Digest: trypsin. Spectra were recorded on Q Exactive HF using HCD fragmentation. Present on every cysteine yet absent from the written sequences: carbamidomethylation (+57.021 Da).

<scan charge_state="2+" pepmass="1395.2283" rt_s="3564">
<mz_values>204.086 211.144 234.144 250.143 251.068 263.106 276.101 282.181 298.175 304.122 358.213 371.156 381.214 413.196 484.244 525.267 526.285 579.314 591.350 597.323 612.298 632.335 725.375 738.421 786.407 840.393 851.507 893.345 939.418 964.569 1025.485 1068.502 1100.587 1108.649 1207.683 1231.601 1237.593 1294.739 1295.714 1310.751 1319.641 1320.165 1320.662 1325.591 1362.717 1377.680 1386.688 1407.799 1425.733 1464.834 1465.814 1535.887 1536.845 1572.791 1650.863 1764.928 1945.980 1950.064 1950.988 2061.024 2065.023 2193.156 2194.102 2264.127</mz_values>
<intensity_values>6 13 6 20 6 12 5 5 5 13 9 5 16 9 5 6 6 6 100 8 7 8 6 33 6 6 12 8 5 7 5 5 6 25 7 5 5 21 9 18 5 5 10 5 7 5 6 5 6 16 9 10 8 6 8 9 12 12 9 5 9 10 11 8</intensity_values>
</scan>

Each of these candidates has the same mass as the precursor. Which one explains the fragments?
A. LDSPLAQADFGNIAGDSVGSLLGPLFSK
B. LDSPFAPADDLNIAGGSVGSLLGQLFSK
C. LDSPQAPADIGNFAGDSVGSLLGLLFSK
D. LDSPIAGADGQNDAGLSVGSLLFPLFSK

The peptide is LDSPIAGADGQNDAGLSVGSLLFPLFSK (D). Matched b and y fragment ions: 10 for A, 3 for B, 4 for C and 23 for D.

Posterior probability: 99%
Peaks accounted for:
211.14 PI internal
234.14 y2
282.18 PIA internal
298.18 SPI internal
358.21 LFP internal
381.21 y3
413.20 b4
525.27 PIAGAD internal
526.29 b5
579.31 b6-H2O
591.35 y5
597.32 b6
725.38 b8
738.42 y6
840.39 b9
851.51 y7
964.57 y8
1025.49 b11
1108.65 y10
1294.74 y12
1325.59 b14
1386.69 p-NH3²⁺
1407.80 y13
1464.83 y14
1535.89 y15
1764.93 y17
1950.06 y19
2065.02 y20
2193.16 y22
2264.13 y23